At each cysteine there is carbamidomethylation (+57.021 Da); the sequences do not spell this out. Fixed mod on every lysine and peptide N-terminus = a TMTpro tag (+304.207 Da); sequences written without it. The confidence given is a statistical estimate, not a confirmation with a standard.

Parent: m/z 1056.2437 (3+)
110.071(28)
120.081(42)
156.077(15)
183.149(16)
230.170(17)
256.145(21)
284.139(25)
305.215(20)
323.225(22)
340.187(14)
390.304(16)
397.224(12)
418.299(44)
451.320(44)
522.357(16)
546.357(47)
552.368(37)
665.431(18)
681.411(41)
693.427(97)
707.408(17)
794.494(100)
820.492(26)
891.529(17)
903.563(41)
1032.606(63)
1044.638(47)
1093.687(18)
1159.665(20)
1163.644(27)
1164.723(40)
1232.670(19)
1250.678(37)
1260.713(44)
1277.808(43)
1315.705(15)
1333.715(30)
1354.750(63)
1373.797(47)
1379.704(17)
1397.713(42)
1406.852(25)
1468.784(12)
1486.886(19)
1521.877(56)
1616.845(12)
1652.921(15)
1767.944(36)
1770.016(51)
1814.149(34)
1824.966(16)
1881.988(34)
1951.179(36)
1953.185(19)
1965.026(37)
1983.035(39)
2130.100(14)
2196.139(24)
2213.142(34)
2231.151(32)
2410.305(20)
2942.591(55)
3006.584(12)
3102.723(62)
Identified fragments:
ion	m/z
immonium H	110.071
immonium F	120.081
int PW-CO	256.145
int PW	284.139
intact tag	305.215
int PIE	340.187
a1+	390.304
int PWI	397.224
b1+	418.299
y1+	451.320
b2+	546.357
y2+	552.368
a3+	665.431
y3+	681.411
b3+	693.427
y4+	794.494
b5+	903.563
b6+	1032.606
y6+	1044.638
y7+	1159.665
b7+	1163.644
b8-H2O+	1232.670
b8+	1250.678
y8+	1260.713
b9-CH4SO+	1333.715
y9+	1373.797
b9-H2O+	1379.704
b9+	1397.713
y10+	1486.886
b11-CH4SO+	1616.845
y12+	1770.016
b16-CH4SO+	2196.139
y18-CH4SO+	2410.305
Best match: IQFPIEMSM(ox)PWILTDHILETK
Reliability: 0.99
Mods: oxidation on M9
Chemical formula: C134[13C]14H234N28[15N]4O39S2
Monoisotopic mass: 3165.7103 Da
Precursor error: -0.3 ppm
Matched intensity: 57%
Bonds covered: 17 of 20
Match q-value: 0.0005
Order not fixed by the main ion series: P4-I5, P10-W11, H16-I17

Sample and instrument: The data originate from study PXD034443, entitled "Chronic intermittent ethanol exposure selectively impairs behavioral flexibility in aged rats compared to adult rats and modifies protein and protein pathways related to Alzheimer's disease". Taxon: Rattus norvegicus. Recorded for this sample: material: hippocampus; time: aged (70 weeks old at start); tmt mix: ethanol gavage and water gavage rats; fraction: 5. Proteins were proteolysed with trypsin. Mass spectrometer: Q Exactive HF.